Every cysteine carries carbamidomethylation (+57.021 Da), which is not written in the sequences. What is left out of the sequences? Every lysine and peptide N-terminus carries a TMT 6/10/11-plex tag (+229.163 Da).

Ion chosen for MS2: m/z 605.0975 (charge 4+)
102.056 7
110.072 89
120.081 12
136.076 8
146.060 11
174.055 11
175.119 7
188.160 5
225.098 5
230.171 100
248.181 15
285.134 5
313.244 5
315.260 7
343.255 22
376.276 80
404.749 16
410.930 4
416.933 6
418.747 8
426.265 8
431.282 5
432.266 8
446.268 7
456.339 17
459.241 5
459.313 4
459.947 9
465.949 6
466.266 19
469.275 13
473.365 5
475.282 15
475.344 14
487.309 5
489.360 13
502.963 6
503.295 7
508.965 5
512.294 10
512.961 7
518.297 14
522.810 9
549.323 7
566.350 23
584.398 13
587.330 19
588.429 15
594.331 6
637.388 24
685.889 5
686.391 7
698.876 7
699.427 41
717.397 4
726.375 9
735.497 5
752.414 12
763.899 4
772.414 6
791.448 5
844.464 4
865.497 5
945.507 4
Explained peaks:
376.276,y1 +K
566.350,y2 +W[Trp->Kynurenin]
637.388,y3 +A
752.414,y4 +D
865.497,y5 +L
791.448,y9 2+
343.255,b1 +L
456.339,b2 +L
584.398,b3 +Q
699.427,b4 +D
418.747,b5 2+ +H
432.266,b7 3+ +TK
475.282,b8 3+ +E
518.297,b9 3+ +E
594.331,b11 3+ +LD
549.323,y2-NH3
315.260,a1
459.313,internal TK
487.309,internal KE
717.397,internal TKEE
102.056,imm E
110.072,imm H
230.171,intact tag
Likeliest peptide: LLQDHTKEELDAW[Trp->Kynurenin]K
Chance of being right: 90%
Mass error: +1.6 ppm; Share of listed intensity explained: 60%; Cleavages seen: 12 of 13; Protein: von Willebrand factor A domain-containing protein 8 (Vwa8, Q8CC88); Residues: 214-227

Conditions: Taxonomy: Mus musculus. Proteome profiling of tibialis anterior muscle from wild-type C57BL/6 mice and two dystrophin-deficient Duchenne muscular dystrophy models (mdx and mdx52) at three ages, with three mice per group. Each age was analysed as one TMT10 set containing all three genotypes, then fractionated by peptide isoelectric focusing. Sample details: strain: C57BL/6 background; material: tibialis anterior muscle; health: mixed: healthy and Duchenne muscular dystrophy models; time: 16 weeks of age; multiplexed genotypes: wild type, mdx, mdx52 (3 mice each); fraction: IEF fraction 70. Peptides were produced with trypsin as the protease. Instrument: Q Exactive (fragmentation by HCD).